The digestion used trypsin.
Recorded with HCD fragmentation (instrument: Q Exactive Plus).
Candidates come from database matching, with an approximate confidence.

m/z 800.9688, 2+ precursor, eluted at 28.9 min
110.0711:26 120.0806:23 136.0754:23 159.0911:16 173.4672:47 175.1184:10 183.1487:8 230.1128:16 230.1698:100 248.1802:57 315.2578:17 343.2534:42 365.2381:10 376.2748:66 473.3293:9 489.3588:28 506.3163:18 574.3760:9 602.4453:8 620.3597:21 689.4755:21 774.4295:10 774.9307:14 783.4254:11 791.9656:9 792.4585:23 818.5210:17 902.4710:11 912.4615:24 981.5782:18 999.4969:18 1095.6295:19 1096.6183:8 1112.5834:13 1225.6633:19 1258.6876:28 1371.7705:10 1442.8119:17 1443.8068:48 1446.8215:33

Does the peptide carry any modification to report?
Yes. The peptide carries the following: a TMT 6/10/11-plex tag on the N-terminus and a TMT 6/10/11-plex tag on K9.

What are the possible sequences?
[+229.1629]-LYNYESILK[+229.1629] (99%)

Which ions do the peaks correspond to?
immonium Y = 136.0754 | intact tag = 230.1698 | a1 = 315.2578 | b1 = 343.2534 | y1 = 376.2748 | y2 = 489.3588 | b2 = 506.3163 | y3 = 602.4453 | b3 = 620.3597 | y4 = 689.4755 | b4 = 783.4254 | precursor-H2O^2 = 791.9656 | precursor-NH3^2 = 792.4585 | y5 = 818.5210 | b5 = 912.4615 | y6 = 981.5782 | b6 = 999.4969 | y7 = 1095.6295 | b7 = 1112.5834 | b8 = 1225.6633 | y8 = 1258.6876